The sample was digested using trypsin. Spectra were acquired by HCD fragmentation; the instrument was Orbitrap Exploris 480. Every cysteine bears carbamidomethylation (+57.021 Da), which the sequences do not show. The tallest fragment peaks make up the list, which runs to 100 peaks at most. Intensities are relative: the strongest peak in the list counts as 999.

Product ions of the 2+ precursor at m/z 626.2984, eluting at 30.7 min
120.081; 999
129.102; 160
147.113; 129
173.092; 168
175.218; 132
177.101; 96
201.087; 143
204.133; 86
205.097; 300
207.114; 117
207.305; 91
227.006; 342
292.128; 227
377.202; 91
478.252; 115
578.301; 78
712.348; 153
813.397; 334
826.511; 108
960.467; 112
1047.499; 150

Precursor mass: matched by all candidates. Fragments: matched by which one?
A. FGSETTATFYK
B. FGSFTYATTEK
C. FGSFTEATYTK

FGSFTYATTEK, option B.

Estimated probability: 99%
Fragment assignments: [(120.08, "imm(F)"), (129.10, "y1-18"), (147.11, "y1"), (173.09, "internal AT"), (177.10, "a2"), (205.10, "b2"), (292.13, "b3"), (377.20, "y3"), (478.25, "y4"), (712.35, "y6"), (813.40, "y7"), (960.47, "y8"), (1047.50, "y9")]